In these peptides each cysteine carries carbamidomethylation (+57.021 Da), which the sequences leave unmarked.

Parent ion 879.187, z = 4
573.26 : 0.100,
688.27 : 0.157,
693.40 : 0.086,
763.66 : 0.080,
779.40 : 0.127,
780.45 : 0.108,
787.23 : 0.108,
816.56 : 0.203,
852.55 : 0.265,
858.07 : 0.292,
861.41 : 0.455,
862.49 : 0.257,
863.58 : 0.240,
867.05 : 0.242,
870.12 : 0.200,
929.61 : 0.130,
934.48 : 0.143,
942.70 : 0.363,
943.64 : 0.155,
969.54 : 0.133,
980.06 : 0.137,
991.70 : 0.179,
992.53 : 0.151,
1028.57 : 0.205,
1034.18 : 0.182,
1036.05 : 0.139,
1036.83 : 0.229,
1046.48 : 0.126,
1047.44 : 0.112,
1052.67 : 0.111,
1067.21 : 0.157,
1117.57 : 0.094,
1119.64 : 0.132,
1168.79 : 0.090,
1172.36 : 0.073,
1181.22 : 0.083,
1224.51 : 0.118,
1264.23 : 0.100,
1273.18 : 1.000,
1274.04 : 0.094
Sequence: QETISLVVVPSNVDIATTEALSMAQEVDPEGDR
Posterior probability: 60%
Could also be: another sequence or form - 40%
Labelled peaks: 573.26: y5 | 688.27: y6 | 787.23: y7 | 852.55: b8-H2O | 934.48: b18^2 | 969.54: b9 | 1181.22: y22^2 | 1224.51: y23^2 | 1273.18: y24^2

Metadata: The sample is from Homo sapiens. The enzyme used for digestion was trypsin. The mass spectrometer used for acquisition was LTQ Orbitrap Velos. Fragment m/z values are accurate only to about 0.5.